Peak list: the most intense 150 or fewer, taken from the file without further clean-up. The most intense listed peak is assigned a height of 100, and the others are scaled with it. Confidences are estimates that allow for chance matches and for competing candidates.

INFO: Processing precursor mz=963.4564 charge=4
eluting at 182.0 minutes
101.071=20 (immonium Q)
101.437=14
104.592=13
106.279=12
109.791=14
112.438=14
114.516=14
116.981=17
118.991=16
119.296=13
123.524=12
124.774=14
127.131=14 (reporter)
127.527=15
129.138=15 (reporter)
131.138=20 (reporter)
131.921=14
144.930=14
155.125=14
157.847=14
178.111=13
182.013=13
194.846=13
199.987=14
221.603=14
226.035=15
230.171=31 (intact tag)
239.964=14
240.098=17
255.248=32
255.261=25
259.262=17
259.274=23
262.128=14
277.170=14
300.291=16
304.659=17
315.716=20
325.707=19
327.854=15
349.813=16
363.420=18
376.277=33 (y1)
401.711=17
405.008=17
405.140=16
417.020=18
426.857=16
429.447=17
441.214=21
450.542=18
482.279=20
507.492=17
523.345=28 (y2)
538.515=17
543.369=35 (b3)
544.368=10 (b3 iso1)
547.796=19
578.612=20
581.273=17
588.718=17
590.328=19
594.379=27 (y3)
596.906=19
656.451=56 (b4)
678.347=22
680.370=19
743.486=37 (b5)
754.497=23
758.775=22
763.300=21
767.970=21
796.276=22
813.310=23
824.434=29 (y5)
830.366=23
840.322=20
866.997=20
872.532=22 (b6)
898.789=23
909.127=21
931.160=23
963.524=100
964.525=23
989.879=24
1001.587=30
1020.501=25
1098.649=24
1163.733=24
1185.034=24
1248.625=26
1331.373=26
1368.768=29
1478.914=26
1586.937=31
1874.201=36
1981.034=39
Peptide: [TMT6plex]-LLSLSEQQLVDC[Carbamidomethyl]SGDYGNEGC[Carbamidomethyl]NGGLMDDAFK[TMT6plex]
Assignment confidence: 0.90
Also possible: none found
PTMs: a TMT 6/10/11-plex tag on the N-terminus, carbamidomethylation on C12, carbamidomethylation on C21 and a TMT 6/10/11-plex tag on K31
Theoretical neutral mass: 3849.7901 Da
Backbone bonds with an ion: 8 of 30
Measured neutral mass: 3849.796 Da
Order taken from the database: L1-S3, Q7-M26

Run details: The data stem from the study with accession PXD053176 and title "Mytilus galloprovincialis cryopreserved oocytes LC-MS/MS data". The biological source of the sample is Mytilus galloprovincialis. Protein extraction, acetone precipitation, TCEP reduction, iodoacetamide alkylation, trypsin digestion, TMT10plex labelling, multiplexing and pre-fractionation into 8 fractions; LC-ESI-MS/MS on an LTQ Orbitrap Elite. Recorded for this sample: material: oocytes; multiplexed conditions: seawater control, DMSO 1.5 M, ethylene glycol 1.5 M, each cryoprotectant with flash freezing or monitored slow freezing; fraction: 4. Protein digestion was performed with trypsin. Spectrometer: LTQ Orbitrap Elite.